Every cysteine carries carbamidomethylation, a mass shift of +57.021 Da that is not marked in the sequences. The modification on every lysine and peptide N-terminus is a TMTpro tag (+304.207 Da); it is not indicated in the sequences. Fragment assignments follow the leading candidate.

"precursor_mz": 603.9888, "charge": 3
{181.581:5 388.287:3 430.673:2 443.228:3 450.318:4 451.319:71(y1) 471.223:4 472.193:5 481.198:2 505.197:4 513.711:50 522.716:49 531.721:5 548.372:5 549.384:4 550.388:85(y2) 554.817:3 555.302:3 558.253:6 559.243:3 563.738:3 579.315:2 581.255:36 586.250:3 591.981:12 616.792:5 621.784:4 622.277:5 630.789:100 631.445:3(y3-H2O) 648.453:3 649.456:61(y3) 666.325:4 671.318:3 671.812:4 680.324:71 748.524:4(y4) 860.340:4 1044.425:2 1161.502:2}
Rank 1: QQY[+79.9663]EEVVVK (very likely, 90%)
Modifications: phosphorylation on Y3 | Elemental formula: C66[13C]14H131N14[15N]4O26P | Monoisotopic mass: 1808.9571 Da | Error: -6.9 ppm | Matched intensity: 35% | Bond coverage: 4 of 8 | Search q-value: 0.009 | Taxon: Mus musculus | Neutral mass: 1808.945 Da | Cleavage: one end was not made by the enzyme | Residues whose order the peaks leave open: Q1-E5

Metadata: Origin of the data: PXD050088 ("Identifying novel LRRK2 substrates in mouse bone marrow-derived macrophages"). Organism: Mus musculus. Experimental condition: material: bone marrow-derived macrophages. Protease used: trypsin. Mass spectrometer Orbitrap Eclipse, fragmentation CID.